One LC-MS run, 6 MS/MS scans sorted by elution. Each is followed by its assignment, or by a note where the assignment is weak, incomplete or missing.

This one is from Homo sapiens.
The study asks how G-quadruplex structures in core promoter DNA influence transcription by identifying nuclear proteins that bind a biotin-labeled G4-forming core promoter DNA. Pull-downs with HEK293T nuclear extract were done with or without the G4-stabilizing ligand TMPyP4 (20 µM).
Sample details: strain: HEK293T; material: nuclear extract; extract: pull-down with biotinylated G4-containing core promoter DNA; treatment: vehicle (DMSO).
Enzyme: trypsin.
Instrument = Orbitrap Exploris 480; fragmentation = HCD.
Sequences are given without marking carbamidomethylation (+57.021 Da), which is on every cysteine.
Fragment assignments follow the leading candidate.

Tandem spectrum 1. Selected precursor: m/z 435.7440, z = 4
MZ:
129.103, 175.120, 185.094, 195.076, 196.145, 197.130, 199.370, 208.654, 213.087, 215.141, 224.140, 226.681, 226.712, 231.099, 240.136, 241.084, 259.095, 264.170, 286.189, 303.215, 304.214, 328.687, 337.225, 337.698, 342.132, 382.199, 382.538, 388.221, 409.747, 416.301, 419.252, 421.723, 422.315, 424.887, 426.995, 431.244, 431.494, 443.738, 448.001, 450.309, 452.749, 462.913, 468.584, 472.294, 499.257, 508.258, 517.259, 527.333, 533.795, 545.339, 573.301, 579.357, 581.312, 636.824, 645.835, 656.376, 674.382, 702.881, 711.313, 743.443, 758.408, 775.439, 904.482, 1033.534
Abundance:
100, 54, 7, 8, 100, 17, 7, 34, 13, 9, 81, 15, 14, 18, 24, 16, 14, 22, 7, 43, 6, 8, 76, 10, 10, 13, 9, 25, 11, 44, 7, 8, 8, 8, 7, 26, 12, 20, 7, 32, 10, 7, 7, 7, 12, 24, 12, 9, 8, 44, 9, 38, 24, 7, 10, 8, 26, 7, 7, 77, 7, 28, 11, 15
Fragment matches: 175.120 = y1 | 208.654 = y3^2+ | 213.087 = internal ET-H2O | 224.140 = b2-H2O | 231.099 = internal ET | 240.136 = internal E[Dehydrated]K | 241.084 = internal EE-H2O | 259.095 = internal EE | 264.170 = y4-H2O^2+ | 286.189 = y2-NH3 | 303.215 = y2 | 328.687 = y5-H2O^2+ | 337.225 = b3-H2O | 337.698 = y5^2+ | 388.221 = y6^2+ | 409.747 = b7-H2O^2+ | 416.301 = y3 | 424.887 = y10^3+ | 431.244 = precursor-H2O^4+ | 431.494 = precursor-NH3^4+ | 443.738 = y7-H2O^2+ | 450.309 = b4-H2O | 452.749 = y7^2+ | 508.258 = y8-H2O^2+ | 517.259 = y8^2+ | 527.333 = y4-H2O | 533.795 = b9^2+ | 545.339 = y4 | 579.357 = b5 | 581.312 = y9^2+ | 636.824 = y10^2+ | 656.376 = y5-H2O | 674.382 = y5 | 758.408 = y6-NH3 | 775.439 = y6 | 904.482 = y7 | 1033.534 = y8
Candidate: QIILE[Dehydrated]KEETEELKR - 65%; else QIILEKE[Dehydrated]ETEELKR - 5%; else QIILEKEE[Dehydrated]TEELKR - 5%; else something else - 25%
Observed mass: 1738.947 Da

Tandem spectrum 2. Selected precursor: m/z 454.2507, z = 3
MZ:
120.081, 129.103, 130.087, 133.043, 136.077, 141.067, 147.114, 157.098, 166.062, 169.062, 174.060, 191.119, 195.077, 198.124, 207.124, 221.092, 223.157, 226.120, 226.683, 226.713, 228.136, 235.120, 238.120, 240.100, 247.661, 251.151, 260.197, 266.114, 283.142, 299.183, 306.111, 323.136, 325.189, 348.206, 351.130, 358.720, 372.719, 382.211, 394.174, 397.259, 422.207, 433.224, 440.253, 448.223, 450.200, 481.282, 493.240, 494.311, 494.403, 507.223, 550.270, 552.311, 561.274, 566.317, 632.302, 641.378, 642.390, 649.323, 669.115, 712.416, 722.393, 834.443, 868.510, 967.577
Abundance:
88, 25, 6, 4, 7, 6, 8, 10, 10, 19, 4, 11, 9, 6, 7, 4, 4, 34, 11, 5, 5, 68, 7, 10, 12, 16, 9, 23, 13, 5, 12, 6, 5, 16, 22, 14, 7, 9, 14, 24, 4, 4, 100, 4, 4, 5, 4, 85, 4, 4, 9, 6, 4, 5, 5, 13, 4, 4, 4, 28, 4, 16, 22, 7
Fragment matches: 120.081 = F immonium | 129.103 = y1-H2O | 130.087 = y1-NH3 | 141.067 = a2 | 147.114 = y1 | 157.098 = internal VG | 169.062 = b2 | 195.077 = internal N[Ammonia-loss]P | 198.124 = internal PQ-CO | 207.124 = internal PH-CO | 223.157 = internal HI-CO | 226.120 = internal PQ | 228.136 = internal QV | 235.120 = internal PH | 238.120 = a3 | 247.661 = y4^2+ | 251.151 = internal HI | 260.197 = y2 | 266.114 = b3 | 323.136 = internal N[Ammonia-loss]PQ | 325.189 = internal PQV | 348.206 = internal PHI | 382.211 = internal PQVG | 394.174 = b4 | 397.259 = y3 | 422.207 = internal N[Ammonia-loss]PQV | 481.282 = internal PQVGV | 493.240 = b5 | 494.311 = y4 | 550.270 = b6 | 632.302 = b7-NH3 | 641.378 = y5 | 649.323 = b7 | 712.416 = y6 | 868.510 = y8 | 967.577 = y9
Candidate: AN[Ammonia-loss]PQVGVAFPHIK - 60%; else ANPQ[Ammonia-loss]VGVAFPHIK - 10%; else something else - 30%
Observed mass: 1359.730 Da

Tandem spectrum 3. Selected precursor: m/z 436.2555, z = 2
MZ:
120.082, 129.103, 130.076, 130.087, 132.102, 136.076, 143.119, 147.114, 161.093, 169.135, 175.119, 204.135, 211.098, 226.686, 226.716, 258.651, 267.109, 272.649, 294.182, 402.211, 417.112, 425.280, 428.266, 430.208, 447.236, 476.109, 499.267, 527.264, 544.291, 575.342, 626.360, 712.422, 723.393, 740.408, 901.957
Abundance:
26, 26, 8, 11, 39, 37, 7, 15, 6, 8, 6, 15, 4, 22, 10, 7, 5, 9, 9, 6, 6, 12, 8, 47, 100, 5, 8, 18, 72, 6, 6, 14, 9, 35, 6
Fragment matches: 120.082 = F immonium | 132.102 = y1 | 272.649 = b5^2+ | 294.182 = internal PPV | 425.280 = y4 | 430.208 = b4-NH3 | 447.236 = b4 | 527.264 = b5-NH3 | 544.291 = b5 | 712.422 = a7 | 723.393 = b7-NH3 | 740.408 = b7
Candidate: KGFNPPVL - 40%; else something else - 60%
Observed mass: 870.496 Da

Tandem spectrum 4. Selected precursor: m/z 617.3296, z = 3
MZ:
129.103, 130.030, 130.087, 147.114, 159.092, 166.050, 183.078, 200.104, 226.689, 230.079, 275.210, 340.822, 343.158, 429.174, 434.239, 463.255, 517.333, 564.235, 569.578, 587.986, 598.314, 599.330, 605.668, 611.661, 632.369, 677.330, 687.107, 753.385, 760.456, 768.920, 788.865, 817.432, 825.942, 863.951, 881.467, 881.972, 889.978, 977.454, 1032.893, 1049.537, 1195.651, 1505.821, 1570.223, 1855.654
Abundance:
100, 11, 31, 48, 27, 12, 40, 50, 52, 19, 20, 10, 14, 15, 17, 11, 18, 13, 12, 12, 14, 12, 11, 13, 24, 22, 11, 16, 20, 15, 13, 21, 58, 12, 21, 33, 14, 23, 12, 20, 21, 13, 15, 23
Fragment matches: 129.103 = y1-H2O | 130.087 = y1-NH3 | 147.114 = y1 | 159.092 = W immonium | 183.078 = b2-NH3 | 200.104 = b2 | 275.210 = y2 | 517.333 = y4 | 564.235 = b5 | 611.661 = precursor-NH3^3+ | 632.369 = y5 | 677.330 = b6 | 760.456 = y6 | 768.920 = y12^2+ | 817.432 = y13-NH3^2+ | 825.942 = y13^2+ | 881.467 = y14-NH3^2+ | 881.972 = y14-NH3^2+ 13C | 889.978 = y14^2+ | 977.454 = b8
Candidate: AQNDLIWNIKDELKK with a sodium ion in place of a proton (+21.982 Da) (unlocalised) - 90%
Observed mass: 1848.967 Da

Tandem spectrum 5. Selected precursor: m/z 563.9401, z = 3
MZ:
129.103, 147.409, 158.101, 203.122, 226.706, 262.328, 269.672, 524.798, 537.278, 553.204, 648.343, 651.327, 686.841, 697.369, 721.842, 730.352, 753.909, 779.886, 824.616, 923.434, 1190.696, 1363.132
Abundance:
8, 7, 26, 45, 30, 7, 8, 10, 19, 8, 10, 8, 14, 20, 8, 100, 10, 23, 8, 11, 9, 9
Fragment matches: 203.122 = a2 | 537.278 = y4 | 686.841 = y12^2+ | 697.369 = b7-H2O | 721.842 = y13-NH3^2+ | 730.352 = y13^2+ | 779.886 = y14^2+
Candidate: MVSAVLNGMLDQSFR with a sodium ion in place of a proton (+21.982 Da); the site is not settled - 40%; else something else - 60%
Observed mass: 1688.798 Da

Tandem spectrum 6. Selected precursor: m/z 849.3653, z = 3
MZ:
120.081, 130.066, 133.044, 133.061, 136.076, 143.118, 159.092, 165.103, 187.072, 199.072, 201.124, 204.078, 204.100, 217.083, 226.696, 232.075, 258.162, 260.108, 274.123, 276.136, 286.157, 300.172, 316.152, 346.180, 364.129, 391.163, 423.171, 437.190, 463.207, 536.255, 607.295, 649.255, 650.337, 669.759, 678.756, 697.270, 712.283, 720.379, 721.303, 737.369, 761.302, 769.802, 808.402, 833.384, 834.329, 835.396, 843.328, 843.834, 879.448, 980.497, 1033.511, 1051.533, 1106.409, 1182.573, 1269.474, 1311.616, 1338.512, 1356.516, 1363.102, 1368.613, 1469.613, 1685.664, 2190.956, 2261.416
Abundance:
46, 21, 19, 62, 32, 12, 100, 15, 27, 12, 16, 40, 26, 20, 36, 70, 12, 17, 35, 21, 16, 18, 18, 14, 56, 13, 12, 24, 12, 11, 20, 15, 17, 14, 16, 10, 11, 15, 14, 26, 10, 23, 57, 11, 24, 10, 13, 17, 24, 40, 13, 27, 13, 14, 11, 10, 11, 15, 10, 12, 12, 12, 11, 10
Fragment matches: 120.081 = F immonium | 133.044 = C(cam) immonium | 133.061 = y1 | 136.076 = Y immonium | 159.092 = W immonium | 187.072 = y2-NH3 | 204.100 = y2 | 276.136 = b2 | 316.152 = internal SEV | 364.129 = y3 | 391.163 = b3 | 463.207 = y4 | 669.759 = b12-H2O^2+ | 678.756 = b12^2+ | 769.802 = b14-H2O^2+ | 834.329 = b15-H2O^2+ | 843.328 = b15^2+ | 843.834 = b15^2+ 13C | 1106.409 = b10 | 1269.474 = b11 | 1338.512 = b12-H2O | 1356.516 = b12 | 1685.664 = b15
Candidate: FQDMMGHGSDYSLSEVLWVCAN - 90%
Error: +1.1 ppm
Observed mass: 2545.074 Da
Cleavage: one end was not made by the enzyme